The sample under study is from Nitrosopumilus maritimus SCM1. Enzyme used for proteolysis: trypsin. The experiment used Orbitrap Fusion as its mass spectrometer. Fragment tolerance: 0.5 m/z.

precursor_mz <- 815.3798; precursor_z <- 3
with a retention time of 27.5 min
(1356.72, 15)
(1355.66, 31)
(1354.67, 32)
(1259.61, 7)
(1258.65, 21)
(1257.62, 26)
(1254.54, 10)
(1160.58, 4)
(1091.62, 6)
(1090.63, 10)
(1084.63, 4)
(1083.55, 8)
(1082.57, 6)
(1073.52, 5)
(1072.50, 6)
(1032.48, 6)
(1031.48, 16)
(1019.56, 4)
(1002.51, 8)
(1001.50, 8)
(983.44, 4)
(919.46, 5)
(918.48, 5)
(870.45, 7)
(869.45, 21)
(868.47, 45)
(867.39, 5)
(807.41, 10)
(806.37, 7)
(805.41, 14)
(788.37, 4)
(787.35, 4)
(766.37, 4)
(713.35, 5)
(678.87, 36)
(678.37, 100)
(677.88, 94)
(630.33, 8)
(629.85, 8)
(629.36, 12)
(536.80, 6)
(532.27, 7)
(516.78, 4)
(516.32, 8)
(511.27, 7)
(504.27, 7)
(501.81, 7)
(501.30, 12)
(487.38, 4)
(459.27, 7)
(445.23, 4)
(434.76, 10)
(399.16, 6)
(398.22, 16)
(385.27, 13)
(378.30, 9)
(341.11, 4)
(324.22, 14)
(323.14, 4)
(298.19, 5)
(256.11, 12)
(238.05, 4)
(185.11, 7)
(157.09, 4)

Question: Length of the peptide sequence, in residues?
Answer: 22 residues long.

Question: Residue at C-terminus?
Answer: Residue: arginine (R).

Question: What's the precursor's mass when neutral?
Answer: Applying (m/z − 1.00728) × 3 yields 2443.118 Da.

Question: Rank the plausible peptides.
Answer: SPAEFSGEITAPPEYPMEHAQR, near certain

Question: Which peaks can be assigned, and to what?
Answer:
m/z 677.88: y11^2+
m/z 868.47: y7
m/z 1354.67: y11
m/z 1355.66: y11 iso1
m/z 1257.62: y10
m/z 1258.65: y10 iso1
m/z 869.45: y7 iso1
m/z 1031.48: y8
m/z 805.41: b8
m/z 385.27: b4
m/z 629.36: y10^2+
m/z 256.11: b3
m/z 1090.63: b11
m/z 434.76: y7^2+
m/z 516.32: y8^2+
m/z 1001.50: b10-H2O
m/z 185.11: b2
m/z 532.27: b5
m/z 511.27: y4
m/z 806.37: b8 iso1
m/z 1072.50: b11-H2O
m/z 1032.48: y8 iso1
m/z 536.80: b11-H2O^2+
m/z 1091.62: b11 iso1
m/z 713.35: y12^2+
m/z 1073.52: b11-H2O iso1
m/z 918.48: b9
m/z 1160.58: y9
m/z 787.35: b8-H2O
m/z 1019.56: b10

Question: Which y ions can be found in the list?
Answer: y4, y7, y8, y9, y10, y11 and y12.

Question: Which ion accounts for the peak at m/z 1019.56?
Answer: The peak at m/z 1019.56 belongs to b10, i.e. the first 10 residues (SPAEFSGEIT), charge 1+.

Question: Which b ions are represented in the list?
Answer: b2, b3, b4, b5, b8, b9, b10 and b11.

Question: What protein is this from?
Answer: Sulfurtransferase (Nmar_0441, A9A5D8), residues 170 to 191.